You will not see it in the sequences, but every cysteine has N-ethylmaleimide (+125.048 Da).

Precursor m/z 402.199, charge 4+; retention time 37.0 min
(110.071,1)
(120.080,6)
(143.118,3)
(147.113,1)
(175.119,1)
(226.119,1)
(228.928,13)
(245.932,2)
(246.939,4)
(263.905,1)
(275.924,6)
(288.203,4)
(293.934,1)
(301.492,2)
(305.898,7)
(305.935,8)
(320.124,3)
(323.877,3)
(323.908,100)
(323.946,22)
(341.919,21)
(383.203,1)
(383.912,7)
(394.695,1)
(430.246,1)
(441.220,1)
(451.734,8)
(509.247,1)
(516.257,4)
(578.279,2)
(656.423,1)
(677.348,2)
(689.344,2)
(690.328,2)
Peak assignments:
110.071 → immonium H
120.080 → immonium F
143.118 → a2
301.492 → y7+++
394.695 → y6-NH3++
441.220 → y3
451.734 → y7++
509.247 → y8++
578.279 → y4
677.348 → y5
Proposed peptide: AVFGDVDPQVHREH [very likely]
Chemical formula: C70H104N22O22
Bonds covered: 5 of 13
Precursor neutral mass: 1604.767 Da
Specificity: one end was not made by the enzyme

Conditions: The study's record names Yarrowia lipolytica and Rhodotorula toruloides. The sample: strain: IFO0880; material: cells; method: label-free data-dependent acquisition, Orbitrap Fusion Lumos. Protein cleavage by trypsin. Peptide fragmentation: HCD.